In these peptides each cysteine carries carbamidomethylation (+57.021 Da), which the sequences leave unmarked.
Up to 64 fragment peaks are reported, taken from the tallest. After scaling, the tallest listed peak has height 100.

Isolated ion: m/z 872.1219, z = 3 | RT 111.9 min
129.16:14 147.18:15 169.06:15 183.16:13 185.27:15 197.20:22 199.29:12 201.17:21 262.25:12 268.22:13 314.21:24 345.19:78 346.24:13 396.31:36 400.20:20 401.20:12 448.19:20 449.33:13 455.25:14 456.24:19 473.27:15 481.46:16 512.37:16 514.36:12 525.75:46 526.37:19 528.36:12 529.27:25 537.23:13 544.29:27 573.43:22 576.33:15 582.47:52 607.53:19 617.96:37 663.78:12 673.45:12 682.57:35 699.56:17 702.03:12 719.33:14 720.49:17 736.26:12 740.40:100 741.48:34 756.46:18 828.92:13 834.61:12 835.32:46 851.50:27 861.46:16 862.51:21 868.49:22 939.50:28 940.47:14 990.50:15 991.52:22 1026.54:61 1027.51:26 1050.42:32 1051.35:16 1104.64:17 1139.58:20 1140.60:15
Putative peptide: LPADDKTAIESALN[Deamidated]ALETALKGEDK
Conf.: low, 45%
Lower-ranked matches: LPADDKTAIESALNALETALKGEDK via the M+1 peak (very low, 10%); anything else (low, 45%)
The 1 Da shift has two readings: isotope or deamidation.
Neutral mass: 2613.344 Da
Ions assigned (top candidate): [(147.18, "y1"), (262.25, "y2"), (448.19, "y4"), (576.33, "y5"), (345.19, "y6^2+"), (861.46, "y8"), (990.50, "y9"), (740.40, "y21^3+"), (834.61, "y24^3+"), (512.37, "b5"), (663.78, "b13^2+"), (756.46, "b15^2+"), (129.16, "y1-H2O"), (868.49, "b17-H2O^2+"), (183.16, "a2"), (702.03, "y13^2+ or y20^3+")]

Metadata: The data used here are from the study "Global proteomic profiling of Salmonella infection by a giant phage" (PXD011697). The sample: organism: Salmonella enterica serovar Typhimurium; material: cells; medium: M9CA medium with glucose. For digestion, trypsin was used. Acquisition was done on Orbitrap Fusion Lumos. The fragment scans are low resolution (about ±0.5 m/z).